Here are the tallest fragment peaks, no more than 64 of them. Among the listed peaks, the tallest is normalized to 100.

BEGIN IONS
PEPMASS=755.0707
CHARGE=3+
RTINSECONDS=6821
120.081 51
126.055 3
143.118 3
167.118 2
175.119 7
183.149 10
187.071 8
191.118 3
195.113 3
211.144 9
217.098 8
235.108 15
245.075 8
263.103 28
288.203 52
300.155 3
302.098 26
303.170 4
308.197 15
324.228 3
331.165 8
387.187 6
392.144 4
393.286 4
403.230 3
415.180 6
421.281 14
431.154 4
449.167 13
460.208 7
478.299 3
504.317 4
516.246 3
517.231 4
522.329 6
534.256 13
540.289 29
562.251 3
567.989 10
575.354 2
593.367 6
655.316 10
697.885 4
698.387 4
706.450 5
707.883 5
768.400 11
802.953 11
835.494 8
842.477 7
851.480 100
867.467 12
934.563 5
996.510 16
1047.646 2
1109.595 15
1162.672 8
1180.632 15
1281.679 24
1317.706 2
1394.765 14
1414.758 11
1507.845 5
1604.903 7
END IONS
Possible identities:
1. FDEGLPPILTALEVLDHDIR (0.99)
Matched intensity: 83%
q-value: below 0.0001
From protein: ATP synthase subunit beta (LOC101264167, A0A3Q7FAC9)
Stretches of unproven order: F1-D2
Peaks accounted for: imm(F) (120.081) | internal PP-CO (167.118) | y1 (175.119) | internal LP-CO (183.149) | internal EG (187.071) | internal PP (195.113) | internal LP (211.144) | a2 (235.108) | internal DE (245.075) | b2 (263.103) | y2 (288.203) | internal EGL (300.155) | internal DEG (302.098) | internal LPP (308.197) | internal PIL (324.228) | b3 (392.144) | y3 (403.230) | internal DEGL (415.180) | internal LPPI (421.281) | b4-H2O (431.154) | b4 (449.167) | internal PPILT (522.329) | a5 (534.256) | y4 (540.289) | b5 (562.251) | internal PPILTA (593.367) | y5 (655.316) | y12^2+ (697.885) | y12^2+ isotope (698.387) | y6 (768.400) | y14^2+ (802.953) | y15-H2O^2+ (842.477) | y15^2+ (851.480) | y7 (867.467) | y8 (996.510) | y9 (1109.595) | y10 (1180.632) | y11 (1281.679) | y12 (1394.765) | y13 (1507.845) | y14 (1604.903)

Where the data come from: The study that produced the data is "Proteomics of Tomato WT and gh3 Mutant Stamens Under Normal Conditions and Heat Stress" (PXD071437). Sample source (organism): Solanum lycopersicum. Sample details: strain: Micro-Tom; material: stamens from 10 mm floral buds. Proteolytic enzyme: trypsin. Instrument | Q Exactive.